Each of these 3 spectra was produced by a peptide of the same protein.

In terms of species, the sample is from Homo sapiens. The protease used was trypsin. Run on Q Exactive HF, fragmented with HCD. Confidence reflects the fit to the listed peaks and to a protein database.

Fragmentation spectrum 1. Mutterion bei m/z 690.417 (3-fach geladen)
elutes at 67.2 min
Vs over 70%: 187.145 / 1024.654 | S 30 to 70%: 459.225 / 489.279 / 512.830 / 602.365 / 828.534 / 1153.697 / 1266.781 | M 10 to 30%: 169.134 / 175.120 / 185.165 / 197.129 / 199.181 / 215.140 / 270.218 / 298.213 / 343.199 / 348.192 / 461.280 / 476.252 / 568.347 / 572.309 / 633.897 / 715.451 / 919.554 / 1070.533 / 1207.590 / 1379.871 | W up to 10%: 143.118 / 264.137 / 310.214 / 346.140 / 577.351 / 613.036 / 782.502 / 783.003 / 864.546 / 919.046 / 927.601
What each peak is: 175.120 = y1 +R, 489.279 = y4 +GKE, 602.365 = y5 +L, 715.451 = y6 +L, 828.534 = y7 +L, 927.601 = y8 +V, 1024.654 = y9 +P, 512.830 = y9²⁺, 1153.697 = y10 +E, 577.351 = y10²⁺, 1266.781 = y11 +L, 633.897 = y11²⁺, 1379.871 = y12 +L, 782.502 = y13²⁺ +K[Propionyl], 215.140 = b2 +TL, 343.199 = b3 +Q, 568.347 = y10-H2O²⁺, 919.046 = y15-H2O²⁺, 197.129 = b2-H2O, 187.145 = a2, 270.218 = internal K[Propionyl]L-CO, 298.213 = internal K[Propionyl]L, 310.214 = internal PVL, 348.192 = internal YK[Propionyl], 461.280 = internal YK[Propionyl]L, 476.252 = internal QYK[Propionyl], 783.003 = y13²⁺ isotope, 919.554 = y15-H2O²⁺ isotope
Candidate sequences: {"TLQYK[Propionyl]LLEPVLLLGKER": "90%"}

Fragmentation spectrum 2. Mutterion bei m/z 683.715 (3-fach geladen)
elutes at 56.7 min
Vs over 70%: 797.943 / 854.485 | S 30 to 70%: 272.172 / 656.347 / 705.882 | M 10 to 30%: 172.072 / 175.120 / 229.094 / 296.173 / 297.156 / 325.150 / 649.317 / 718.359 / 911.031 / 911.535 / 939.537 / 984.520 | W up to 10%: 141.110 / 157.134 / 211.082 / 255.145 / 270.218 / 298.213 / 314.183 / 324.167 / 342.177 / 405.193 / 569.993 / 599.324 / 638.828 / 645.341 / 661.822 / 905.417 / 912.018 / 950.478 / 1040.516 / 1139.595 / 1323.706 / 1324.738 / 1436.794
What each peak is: 175.120 = y1 +R, 272.172 = y2 +P, 645.341 = y5 +MIE, 984.520 = y8 +PLE, 599.324 = y10²⁺ +GR, 656.347 = y11²⁺ +N, 705.882 = y12²⁺ +V, 797.943 = y13²⁺ +K[Propionyl], 854.485 = y14²⁺ +I, 911.031 = y15²⁺ +L, 939.537 = y16²⁺ +G, 172.072 = b2 +GN, 229.094 = b3 +G, 342.177 = b4 +L, 255.145 = y2-NH3, 211.082 = b3-H2O, 324.167 = b4-H2O, 325.150 = b4-NH3, 314.183 = a4, 270.218 = internal IK[Propionyl]-CO, 298.213 = internal IK[Propionyl], 911.535 = y15²⁺ isotope
Candidate sequences: {"GNGLIK[Propionyl]VNGRPLEMIEPR": "90%"}

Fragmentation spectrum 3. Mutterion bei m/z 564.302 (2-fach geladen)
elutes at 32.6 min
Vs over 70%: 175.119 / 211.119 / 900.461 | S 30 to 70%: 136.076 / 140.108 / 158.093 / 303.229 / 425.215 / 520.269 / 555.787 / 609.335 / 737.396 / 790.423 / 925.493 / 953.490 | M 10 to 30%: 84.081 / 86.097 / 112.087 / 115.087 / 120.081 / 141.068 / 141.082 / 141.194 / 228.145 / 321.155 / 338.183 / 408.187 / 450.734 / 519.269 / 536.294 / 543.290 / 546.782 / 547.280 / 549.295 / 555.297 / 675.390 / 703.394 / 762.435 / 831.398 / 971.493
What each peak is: 175.119 = y1 +R, 338.183 = y2 +Y, 425.215 = y3 +S, 609.335 = y4 +K[Propionyl], 737.396 = y5 +Q, 900.461 = y6 +Y, 450.734 = y6²⁺, 228.145 = b2 +AR, 519.269 = b4 +YQ, 703.394 = b5 +K[Propionyl], 790.423 = b6 +S, 953.490 = b7 +Y, 158.093 = y1-NH3, 321.155 = y2-NH3, 408.187 = y3-NH3, 520.269 = y7-NH3²⁺, 211.119 = b2-NH3, 925.493 = a7, 555.297 = precursor-H2O²⁺, 555.787 = precursor-NH3²⁺, 112.087 = imm(R-NH3), 136.076 = imm(Y)
Candidate sequences: {"ARYQK[Propionyl]SYR": "90%"}

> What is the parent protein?
Small ribosomal subunit protein uS9 (RPS16, P62249).

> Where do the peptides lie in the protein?
GNGLIKVNGRPLEMIEPR (28-45), TLQYKLLEPVLLLGKER (46-62), ARYQKSYR (139-146).

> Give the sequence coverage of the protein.
Residue count: 43 covered of 146 total (29%).